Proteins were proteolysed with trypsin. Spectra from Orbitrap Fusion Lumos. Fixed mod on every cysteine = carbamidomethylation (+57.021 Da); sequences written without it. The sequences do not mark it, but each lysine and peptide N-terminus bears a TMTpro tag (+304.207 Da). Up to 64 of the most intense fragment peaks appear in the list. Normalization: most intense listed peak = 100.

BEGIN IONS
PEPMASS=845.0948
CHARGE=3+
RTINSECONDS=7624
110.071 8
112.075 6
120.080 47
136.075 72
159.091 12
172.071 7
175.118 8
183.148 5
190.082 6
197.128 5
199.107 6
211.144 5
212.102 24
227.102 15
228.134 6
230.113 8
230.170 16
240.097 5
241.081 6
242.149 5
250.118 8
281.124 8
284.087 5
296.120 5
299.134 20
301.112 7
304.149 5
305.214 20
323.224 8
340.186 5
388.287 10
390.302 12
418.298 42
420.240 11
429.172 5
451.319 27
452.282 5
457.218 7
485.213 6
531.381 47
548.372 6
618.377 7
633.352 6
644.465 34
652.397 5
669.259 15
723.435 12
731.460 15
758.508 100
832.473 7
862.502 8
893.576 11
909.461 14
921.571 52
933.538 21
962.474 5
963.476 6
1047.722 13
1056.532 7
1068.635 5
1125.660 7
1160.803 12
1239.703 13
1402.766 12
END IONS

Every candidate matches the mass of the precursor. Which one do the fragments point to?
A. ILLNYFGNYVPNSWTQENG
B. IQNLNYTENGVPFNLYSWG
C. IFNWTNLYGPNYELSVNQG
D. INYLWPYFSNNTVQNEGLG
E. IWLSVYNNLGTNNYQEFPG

Answer: A

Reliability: firm
Peak identities:
ion	m/z
imm. F	120.080
imm. Y	136.075
imm. W	159.091
y2-H2O+	172.071
y2+	190.082
internal VP	197.128
internal PN	212.102
internal LN	228.134
internal TQ	230.113
internal PNS-H2O	281.124
internal PNS	299.134
y3-H2O+	301.112
intact tag	305.214
a1+	390.302
b1+	418.298
y4-H2O+	429.172
internal PNSW	485.213
b2+	531.381
b3+	644.465
b4+	758.508
a5+	893.576
b5+	921.571
b6+	1068.635
b7+	1125.660
b8+	1239.703
b9+	1402.766